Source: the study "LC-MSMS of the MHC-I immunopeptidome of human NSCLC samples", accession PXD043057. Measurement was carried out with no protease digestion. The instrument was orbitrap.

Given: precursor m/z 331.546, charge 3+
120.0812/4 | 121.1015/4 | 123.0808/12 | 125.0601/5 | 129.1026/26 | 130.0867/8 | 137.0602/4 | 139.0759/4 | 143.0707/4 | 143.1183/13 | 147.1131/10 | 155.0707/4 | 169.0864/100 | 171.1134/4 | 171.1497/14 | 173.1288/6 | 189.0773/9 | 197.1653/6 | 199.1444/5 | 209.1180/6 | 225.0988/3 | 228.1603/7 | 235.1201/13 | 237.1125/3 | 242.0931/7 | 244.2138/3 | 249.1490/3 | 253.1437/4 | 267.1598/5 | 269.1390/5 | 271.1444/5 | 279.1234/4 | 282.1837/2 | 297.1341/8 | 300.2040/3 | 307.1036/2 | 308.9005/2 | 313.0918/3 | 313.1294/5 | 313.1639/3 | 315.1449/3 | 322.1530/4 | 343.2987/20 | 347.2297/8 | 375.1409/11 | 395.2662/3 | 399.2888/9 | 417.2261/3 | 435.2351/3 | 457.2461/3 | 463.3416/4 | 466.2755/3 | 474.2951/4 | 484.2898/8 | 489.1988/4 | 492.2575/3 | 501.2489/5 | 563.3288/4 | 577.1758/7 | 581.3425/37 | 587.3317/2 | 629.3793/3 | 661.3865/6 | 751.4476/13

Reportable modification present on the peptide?
None.

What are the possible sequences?
KIGLPHSIK 99%

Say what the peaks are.
y5 (581.3425), y1-18 (129.1026), y7 (751.4476), y1 (147.1131), y1-17 (130.0867), y3 (347.2297), y4 (484.2898), y5-18 (563.3288), y4-18 (466.2755), b4-17 (395.2662), b6-17 (629.3793), b3-17 (282.1837)